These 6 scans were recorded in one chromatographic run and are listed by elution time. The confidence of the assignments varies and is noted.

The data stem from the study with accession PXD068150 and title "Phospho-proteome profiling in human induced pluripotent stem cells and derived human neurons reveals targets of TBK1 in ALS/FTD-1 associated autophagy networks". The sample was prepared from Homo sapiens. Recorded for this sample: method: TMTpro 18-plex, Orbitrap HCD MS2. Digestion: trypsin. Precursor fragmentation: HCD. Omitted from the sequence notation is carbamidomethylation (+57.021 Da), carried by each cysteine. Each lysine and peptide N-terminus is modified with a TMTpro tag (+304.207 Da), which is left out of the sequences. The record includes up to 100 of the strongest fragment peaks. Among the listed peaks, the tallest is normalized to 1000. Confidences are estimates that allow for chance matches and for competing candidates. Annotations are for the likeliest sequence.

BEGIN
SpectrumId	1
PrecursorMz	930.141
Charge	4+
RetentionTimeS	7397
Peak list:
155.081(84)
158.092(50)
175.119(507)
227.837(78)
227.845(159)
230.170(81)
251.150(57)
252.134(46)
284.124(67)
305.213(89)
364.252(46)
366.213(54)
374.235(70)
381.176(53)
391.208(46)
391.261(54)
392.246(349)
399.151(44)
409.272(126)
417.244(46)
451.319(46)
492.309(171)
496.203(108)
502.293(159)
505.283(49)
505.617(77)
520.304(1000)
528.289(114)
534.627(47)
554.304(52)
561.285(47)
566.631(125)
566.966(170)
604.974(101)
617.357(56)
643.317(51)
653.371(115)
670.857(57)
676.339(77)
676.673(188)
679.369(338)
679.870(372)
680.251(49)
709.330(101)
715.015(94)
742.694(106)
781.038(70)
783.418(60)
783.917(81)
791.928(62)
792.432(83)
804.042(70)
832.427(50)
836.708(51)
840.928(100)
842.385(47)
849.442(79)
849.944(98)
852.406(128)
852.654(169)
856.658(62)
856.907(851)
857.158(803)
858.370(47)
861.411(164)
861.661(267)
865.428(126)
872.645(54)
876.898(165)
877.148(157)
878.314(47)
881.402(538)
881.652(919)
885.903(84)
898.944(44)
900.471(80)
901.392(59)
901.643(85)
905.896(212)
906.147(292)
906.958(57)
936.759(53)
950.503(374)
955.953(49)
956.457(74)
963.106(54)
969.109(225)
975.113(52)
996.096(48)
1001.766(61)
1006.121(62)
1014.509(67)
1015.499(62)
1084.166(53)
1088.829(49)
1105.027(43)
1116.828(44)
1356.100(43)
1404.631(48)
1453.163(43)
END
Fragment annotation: 175.119 y1 +R; 417.244 y3 +LE; 554.304 y4 +H; 653.371 y5 +V; 950.503 y8 +PAE; 679.369 y12^2; 505.283 y13^3 +R; 955.953 y16^2 +DDS(ph); 392.246 b1 +S; 520.304 b2 +Q; 617.357 b3 +P; 900.471 b6 +PGE; 1015.499 b7 +D; 158.092 y1-NH3; 670.857 y12-NH3^2; 791.928 y14-H3PO4^2; 849.442 y15-H3PO4^2; 906.958 y16-H3PO4^2; 502.293 b2-H2O; 364.252 a1; 492.309 a2; 252.134 int. PPG; 284.124 int. PGE; 381.176 int. PPGE; 399.151 int. PGED; 496.203 int. PPGED; 305.213 tag ion; 505.617 y13^3 13C; 679.870 y12^2 13C; 792.432 y14-H3PO4^2 13C; 849.944 y15-H3PO4^2 13C; 956.457 y16^2 13C
ID: SQPPGEDS(ph)DT(ph)DVDDDS(ph)RPPGRPAEVHLER
Reliability: fairly confident
Competing matches: -
Source protein: Mediator of DNA damage checkpoint protein 1 (MDC1, Q14676) | Protein's organism: Homo sapiens

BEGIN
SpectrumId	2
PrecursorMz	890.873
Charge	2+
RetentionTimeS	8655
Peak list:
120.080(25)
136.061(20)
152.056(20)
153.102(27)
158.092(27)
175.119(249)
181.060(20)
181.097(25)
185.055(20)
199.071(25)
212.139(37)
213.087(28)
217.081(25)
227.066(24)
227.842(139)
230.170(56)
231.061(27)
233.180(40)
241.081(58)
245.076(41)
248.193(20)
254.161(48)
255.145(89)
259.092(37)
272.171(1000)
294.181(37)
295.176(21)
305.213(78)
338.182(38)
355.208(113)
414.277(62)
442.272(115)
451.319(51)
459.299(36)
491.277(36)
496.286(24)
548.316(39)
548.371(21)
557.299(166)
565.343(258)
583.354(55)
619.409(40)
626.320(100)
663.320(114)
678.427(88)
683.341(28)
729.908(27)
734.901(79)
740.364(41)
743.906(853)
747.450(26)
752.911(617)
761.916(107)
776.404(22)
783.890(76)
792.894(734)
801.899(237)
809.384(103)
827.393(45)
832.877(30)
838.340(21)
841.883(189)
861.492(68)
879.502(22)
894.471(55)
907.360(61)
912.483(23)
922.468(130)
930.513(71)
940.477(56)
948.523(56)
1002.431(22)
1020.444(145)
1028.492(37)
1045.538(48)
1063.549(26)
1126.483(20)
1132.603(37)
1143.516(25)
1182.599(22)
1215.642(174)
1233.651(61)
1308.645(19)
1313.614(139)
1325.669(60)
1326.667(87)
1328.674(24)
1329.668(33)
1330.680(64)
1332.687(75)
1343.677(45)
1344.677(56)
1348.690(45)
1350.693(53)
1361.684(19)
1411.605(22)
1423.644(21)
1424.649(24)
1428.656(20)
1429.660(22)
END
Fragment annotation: 175.119 y1 +R; 272.171 y2 +P; 663.320 y5 +PLT(ph); 776.404 y6 +L; 442.272 b1 +H; 557.299 b2 +D; 838.340 b5 +S(ph)GG; 158.092 y1-NH3; 254.161 y2-H2O; 255.145 y2-NH3; 355.208 y3-H3PO4; 565.343 y5-H3PO4; 678.427 y6-H3PO4; 626.320 b3-H3PO4; 683.341 b4-H3PO4; 740.364 b5-H3PO4; 907.360 b6-H3PO4; 1020.444 b7-H3PO4; 1411.605 b10-H3PO4; 414.277 a1; 841.883 precursor-H3PO4^2; 305.213 tag ion
ID: HDS(ph)GGS(ph)LPLT(ph)PR
Reliability: confident
Competing matches: -
Source protein: Protein HEXIM2 (HEXIM2, Q96MH2) | Protein's organism: Homo sapiens

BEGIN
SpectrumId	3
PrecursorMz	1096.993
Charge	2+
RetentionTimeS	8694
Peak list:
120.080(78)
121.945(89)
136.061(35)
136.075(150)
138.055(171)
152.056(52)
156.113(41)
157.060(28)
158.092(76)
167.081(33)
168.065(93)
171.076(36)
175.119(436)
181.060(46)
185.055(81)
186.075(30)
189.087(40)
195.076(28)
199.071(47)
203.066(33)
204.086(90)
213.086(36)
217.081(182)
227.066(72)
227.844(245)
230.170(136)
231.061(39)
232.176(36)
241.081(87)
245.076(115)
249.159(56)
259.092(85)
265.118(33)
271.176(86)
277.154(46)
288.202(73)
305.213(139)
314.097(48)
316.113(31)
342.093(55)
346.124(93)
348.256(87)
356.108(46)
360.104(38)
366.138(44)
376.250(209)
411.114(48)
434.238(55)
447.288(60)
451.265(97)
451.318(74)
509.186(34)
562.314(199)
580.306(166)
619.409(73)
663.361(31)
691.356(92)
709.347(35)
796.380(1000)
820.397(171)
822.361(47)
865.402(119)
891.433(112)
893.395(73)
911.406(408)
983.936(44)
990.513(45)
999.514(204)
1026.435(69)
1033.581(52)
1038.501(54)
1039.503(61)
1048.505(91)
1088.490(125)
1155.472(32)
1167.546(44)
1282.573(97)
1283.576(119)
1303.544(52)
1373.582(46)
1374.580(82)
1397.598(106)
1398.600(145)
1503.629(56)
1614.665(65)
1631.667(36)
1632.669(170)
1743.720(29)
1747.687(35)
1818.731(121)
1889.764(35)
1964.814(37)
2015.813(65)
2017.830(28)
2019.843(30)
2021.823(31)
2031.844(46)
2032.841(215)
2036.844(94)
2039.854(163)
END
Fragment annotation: 175.119 y1 +R; 288.202 y2 +I; 451.265 y3 +Y; 580.306 y4 +E; 709.347 y5 +E; 796.380 y6 +S; 911.406 y7 +N(deam); 1026.435 y8 +D; 1155.472 y9 +E; 1373.582 y11 +AF; 1631.667 y13 +EE; 376.250 b1 +A; 447.288 b2 +A; 562.314 b3 +D; 691.356 b4 +E; 820.397 b5 +E; 891.433 b6 +A; 1038.501 b7 +F; 1167.546 b8 +E; 1282.573 b9 +D; 1397.598 b10 +N(deam); 158.092 y1-NH3; 271.176 y2-NH3; 434.238 y3-NH3; 893.395 y7-H2O; 348.256 a1; 663.361 a4; 185.055 int. N(deam)S-H2O; 189.087 int. SE-CO; 199.071 int. SE-H2O; 203.066 int. N(deam)S; 217.081 int. SE; 227.066 int. DE-H2O; 231.061 int. DN(deam); 241.081 int. EE-H2O; 245.076 int. DE; 249.159 int. YI-CO; 259.092 int. EE; 277.154 int. YI; 316.113 int. ADE; 342.093 int. EDN(deam)-H2O; 346.124 int. SEE; 360.104 int. EDN(deam); 509.186 int. SEEY; 120.080 immonium F; 136.075 immonium Y; 305.213 tag ion; 1039.503 b7 13C; 1283.576 b9 13C; 1398.600 b10 13C
ID: AADEEAFEDN(deam)SEEYIR
Reliability: confident
Competing matches: -
Source protein: Exportin-2 (CSE1L, P55060) | Protein's organism: Homo sapiens

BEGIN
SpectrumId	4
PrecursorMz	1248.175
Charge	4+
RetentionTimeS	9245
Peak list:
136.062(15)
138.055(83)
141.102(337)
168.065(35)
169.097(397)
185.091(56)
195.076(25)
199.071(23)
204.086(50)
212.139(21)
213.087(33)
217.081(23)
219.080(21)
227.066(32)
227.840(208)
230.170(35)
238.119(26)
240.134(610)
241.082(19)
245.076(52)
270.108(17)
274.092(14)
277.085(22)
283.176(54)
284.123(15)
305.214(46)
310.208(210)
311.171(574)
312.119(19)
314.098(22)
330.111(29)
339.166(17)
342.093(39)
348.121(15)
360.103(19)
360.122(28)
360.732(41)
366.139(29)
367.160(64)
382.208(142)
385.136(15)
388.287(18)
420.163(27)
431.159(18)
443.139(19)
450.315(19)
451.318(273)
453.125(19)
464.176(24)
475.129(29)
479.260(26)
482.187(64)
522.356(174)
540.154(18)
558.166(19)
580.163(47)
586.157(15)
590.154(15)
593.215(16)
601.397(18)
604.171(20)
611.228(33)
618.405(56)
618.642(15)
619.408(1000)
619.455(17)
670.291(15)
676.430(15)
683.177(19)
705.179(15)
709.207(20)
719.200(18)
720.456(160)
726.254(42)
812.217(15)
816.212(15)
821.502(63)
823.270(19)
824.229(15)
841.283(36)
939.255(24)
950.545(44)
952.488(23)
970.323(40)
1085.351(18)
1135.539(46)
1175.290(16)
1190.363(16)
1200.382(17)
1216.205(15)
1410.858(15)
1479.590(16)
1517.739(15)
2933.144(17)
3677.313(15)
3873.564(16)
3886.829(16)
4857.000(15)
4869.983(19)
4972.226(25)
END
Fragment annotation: 451.318 y1 +K; 522.356 y2 +A; 619.408 y3 +P; 310.208 y3^2; 720.456 y4 +T; 360.732 y4^2; 950.545 y12^2; 601.397 y3-H2O; 305.214 tag ion
ID: SIFSLDTPEQYQEAFQKLQN(deam)IKYPSATNNTPAK
Reliability: doubtful
Competing matches: SIFSLDTPEQYQEAFQKLQNIKYPSATNN(deam)TPAK - doubtful; SIFSLDTPEQYQ(deam)EAFQKLQNIKYPSATNNTPAK - doubtful; SIFSLDTPEQ(deam)YQEAFQKLQNIKYPSATNNTPAK - doubtful

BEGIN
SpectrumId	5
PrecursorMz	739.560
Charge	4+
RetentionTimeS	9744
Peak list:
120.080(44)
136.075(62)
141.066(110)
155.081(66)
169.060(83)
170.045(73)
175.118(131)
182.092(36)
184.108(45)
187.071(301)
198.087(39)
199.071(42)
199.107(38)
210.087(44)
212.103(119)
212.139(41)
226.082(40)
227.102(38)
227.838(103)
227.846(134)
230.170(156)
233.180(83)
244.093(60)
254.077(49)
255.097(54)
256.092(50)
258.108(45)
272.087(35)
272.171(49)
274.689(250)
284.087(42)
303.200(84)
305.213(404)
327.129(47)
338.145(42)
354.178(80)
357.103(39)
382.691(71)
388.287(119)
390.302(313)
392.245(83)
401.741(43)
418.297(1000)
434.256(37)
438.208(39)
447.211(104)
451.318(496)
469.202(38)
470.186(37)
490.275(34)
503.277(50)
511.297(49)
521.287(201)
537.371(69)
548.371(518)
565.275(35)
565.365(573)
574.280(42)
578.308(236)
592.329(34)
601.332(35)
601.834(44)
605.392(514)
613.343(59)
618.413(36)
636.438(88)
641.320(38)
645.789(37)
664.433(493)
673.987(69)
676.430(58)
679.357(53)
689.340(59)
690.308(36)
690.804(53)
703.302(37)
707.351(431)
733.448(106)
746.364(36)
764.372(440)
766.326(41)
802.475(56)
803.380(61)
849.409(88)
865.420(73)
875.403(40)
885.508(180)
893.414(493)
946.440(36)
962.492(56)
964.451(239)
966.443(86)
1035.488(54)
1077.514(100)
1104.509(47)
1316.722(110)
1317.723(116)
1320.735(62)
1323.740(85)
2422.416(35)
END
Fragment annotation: 451.318 y1 +K; 548.371 y2 +P; 274.689 y2^2; 605.392 y3 +G; 303.200 y3^2; 676.430 y4 +A; 733.448 y5 +G; 392.245 b1 +S; 521.287 b2 +E; 578.308 b3 +G; 707.351 b4 +E; 764.372 b5 +G; 893.414 b6 +E; 964.451 b7 +A; 1035.488 b8 +A; 802.475 y6-H3PO4; 401.741 y6-H3PO4^2; 645.789 y9-H2O^2; 503.277 b2-H2O; 689.340 b4-H2O; 746.364 b5-H2O; 875.403 b6-H2O; 946.440 b7-H2O; 1104.509 b9-H3PO4; 679.357 a4; 865.420 a6; 226.082 int. GEG-H2O; 244.093 int. GEG; 258.108 int. GEA; 305.213 tag ion
ID: SEGEGEAAS(ph)ADDGSLNT(ph)S(ph)GAGPK
Reliability: tentative
Competing matches: SEGEGEAAS(ph)ADDGS(ph)LNTS(ph)GAGPK - tentative
The fragments leave the site open.
Source protein: BRISC and BRCA1-A complex member 1 (BABAM1, Q9NWV8) | Protein's organism: Homo sapiens

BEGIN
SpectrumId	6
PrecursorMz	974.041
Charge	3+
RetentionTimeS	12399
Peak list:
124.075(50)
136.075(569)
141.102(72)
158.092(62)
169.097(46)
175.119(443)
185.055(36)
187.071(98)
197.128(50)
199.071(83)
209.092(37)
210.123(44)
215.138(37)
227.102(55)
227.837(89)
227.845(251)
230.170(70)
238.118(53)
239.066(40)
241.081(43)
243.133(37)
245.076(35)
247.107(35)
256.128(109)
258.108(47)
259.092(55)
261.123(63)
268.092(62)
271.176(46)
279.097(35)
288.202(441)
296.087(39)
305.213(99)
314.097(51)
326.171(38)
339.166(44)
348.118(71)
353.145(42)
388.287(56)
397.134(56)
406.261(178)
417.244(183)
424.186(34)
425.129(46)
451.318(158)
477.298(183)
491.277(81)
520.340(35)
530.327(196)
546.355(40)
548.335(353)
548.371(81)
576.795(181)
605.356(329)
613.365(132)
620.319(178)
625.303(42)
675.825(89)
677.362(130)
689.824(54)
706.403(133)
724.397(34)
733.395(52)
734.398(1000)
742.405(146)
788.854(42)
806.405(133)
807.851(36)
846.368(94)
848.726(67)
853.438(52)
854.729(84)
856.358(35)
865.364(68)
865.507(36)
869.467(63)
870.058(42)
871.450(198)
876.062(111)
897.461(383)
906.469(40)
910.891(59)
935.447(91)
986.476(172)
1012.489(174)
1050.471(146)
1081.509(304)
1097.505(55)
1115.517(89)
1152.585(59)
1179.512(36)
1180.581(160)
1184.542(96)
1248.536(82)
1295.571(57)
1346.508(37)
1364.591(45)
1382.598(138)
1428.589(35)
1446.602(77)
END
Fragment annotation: 175.119 y1 +R; 288.202 y2 +I; 417.244 y3 +E; 530.327 y4 +L; 677.362 y5 +M(ox); 806.405 y6 +E; 935.447 y7 +E; 1050.471 y8 +D; 1346.508 y10 +S(ph)E; 406.261 b1 +T; 477.298 b2 +A; 548.335 b3 +A; 605.356 b4 +G; 734.398 b5 +E; 897.461 b6 +Y; 1012.489 b7 +D; 158.092 y1-NH3; 271.176 y2-NH3; 613.365 y5-CH4SO; 742.405 y6-CH4SO; 871.450 y7-CH4SO; 986.476 y8-CH4SO; 1115.517 y9-CH4SO; 1248.536 y10-H3PO4; 1081.509 b8-H3PO4; 1180.581 b9-H3PO4; 520.340 a3; 706.403 a5; 869.467 a6; 187.071 int. GE; 215.138 int. LE-CO; 241.081 int. EE-H2O; 243.133 int. LE; 245.076 int. ED; 258.108 int. AGE; 259.092 int. EE; 279.097 int. YD; 136.075 immonium Y; 305.213 tag ion
ID: TAAGEYDS(ph)VS(ph)ES(ph)EDEEM(ox)LEIR
Reliability: confident
Competing matches: -
Source protein: GTP-binding protein 4 (GTPBP4, Q9BZE4) | Protein's organism: Homo sapiens